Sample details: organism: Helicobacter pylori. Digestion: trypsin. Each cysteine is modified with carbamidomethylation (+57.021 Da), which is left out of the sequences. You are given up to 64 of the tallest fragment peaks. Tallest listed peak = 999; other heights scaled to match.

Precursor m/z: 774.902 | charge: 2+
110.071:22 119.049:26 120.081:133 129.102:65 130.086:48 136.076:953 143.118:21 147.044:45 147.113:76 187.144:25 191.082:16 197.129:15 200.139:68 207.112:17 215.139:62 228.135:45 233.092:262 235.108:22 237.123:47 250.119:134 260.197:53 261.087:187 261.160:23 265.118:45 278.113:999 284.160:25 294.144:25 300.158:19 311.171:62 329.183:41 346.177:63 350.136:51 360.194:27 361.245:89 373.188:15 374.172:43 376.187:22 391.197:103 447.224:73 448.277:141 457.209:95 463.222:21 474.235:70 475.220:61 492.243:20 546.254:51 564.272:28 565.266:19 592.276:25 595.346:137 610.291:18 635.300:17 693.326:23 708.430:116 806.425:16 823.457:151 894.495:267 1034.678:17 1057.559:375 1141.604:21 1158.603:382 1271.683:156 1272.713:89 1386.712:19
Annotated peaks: 147.11 = y1; 260.20 = y2; 361.25 = y3; 448.28 = y4; 595.35 = y5; 708.43 = y6; 823.46 = y7; 894.50 = y8; 1057.56 = y9; 1158.60 = y10; 1271.68 = y11; 278.11 = b2; 391.20 = b3; 492.24 = b4; 129.10 = y1-H2O; 130.09 = y1-NH3; 806.43 = y7-NH3; 261.09 = b2-NH3; 373.19 = b3-H2O; 374.17 = b3-NH3; 474.24 = b4-H2O; 475.22 = b4-NH3; 250.12 = a2; 187.14 = internal LT-CO; 197.13 = internal LT-H2O; 200.14 = internal NL-CO; 207.11 = internal YA-CO; 215.14 = internal LT; 228.14 = internal NL; 235.11 = internal YA; 237.12 = internal TY-CO; 261.16 = internal LF; 265.12 = internal TY; 300.16 = internal ADL; 311.17 = internal NLT-H2O; 329.18 = internal NLT; 350.14 = internal YAD; 376.19 = internal DLF; 447.22 = internal ADLF; 463.22 = internal YADL; 120.08 = F immonium; 136.08 = Y immonium
Sequence: YNLTYADLFSTLK 99%
Modified residues: none | Chemical formula: C73H109N15O22 | Calculated mass: 1547.7872 Da | Explained intensity: 85%